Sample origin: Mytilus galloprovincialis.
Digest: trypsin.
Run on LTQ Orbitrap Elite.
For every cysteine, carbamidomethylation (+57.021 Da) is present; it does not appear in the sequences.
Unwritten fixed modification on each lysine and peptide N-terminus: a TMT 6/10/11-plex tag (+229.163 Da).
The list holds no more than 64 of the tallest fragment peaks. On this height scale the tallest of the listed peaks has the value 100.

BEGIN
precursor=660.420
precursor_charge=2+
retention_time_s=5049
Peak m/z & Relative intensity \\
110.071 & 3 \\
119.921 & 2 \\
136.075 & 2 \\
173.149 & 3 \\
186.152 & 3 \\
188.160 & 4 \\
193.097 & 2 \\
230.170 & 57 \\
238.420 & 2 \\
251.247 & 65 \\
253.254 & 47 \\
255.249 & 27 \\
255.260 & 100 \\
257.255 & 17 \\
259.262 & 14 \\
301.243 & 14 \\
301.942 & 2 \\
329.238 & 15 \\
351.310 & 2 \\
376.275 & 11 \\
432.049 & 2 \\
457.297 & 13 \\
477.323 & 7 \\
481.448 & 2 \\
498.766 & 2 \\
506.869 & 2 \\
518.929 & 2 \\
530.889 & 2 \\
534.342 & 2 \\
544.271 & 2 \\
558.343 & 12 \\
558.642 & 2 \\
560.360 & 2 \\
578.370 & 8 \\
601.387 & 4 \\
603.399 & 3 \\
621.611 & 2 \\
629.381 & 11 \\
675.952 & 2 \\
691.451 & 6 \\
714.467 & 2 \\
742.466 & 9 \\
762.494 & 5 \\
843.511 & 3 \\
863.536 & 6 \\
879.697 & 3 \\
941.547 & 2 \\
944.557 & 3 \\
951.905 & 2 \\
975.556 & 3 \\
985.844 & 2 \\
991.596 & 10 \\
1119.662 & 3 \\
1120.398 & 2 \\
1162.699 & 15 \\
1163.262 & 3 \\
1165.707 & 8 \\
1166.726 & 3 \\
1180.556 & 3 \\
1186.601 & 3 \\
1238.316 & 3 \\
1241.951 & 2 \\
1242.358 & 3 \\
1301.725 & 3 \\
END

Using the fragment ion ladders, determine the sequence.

The uncharged mass of the precursor at m/z 660.420 (2+) is 1318.825 Da.

y-ion series, C-terminus onward, starting at 19.018 (water plus a proton):
y1 376.275: +357.257 = K(+229.16)
y2 477.323: +101.048 = T
y3 578.370: +101.047 = T
y4 691.451: +113.081 = L/I
y5 762.494: +71.043 = A
y6 863.536: +101.042 = T
y7 991.596: +128.060 = Q
Difference between MH+ and the last y ion: 328.24 = V with the terminal +229.16

The b-ion series, read from the N-terminus, with a start of 1.007 (one proton):
b1 329.238: +328.231 = V with the terminal +229.16
b2 457.297: +128.059 = Q
b3 558.343: +101.046 = T
b4 629.381: +71.038 = A
b5 742.466: +113.085 = L/I
b6 843.511: +101.045 = T
b7 944.557: +101.046 = T
Remaining mass between the last b ion and MH+ - H2O: 357.27 = K(+229.16)

Assigned peptide VQTALTTK, theoretical mass 1318.823 Da. Caveat: nothing in these steps tells L from I.

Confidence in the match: high, 99%
Ion assignments: 376.275 = y1, 477.323 = y2, 578.370 = y3, 691.451 = y4, 762.494 = y5, 863.536 = y6, 991.596 = y7, 329.238 = b1, 457.297 = b2, 558.343 = b3, 629.381 = b4, 742.466 = b5, 843.511 = b6, 944.557 = b7, 560.360 = y3-H2O, 301.243 = a1, 601.387 = a4, 714.467 = a5, 230.170 = intact tag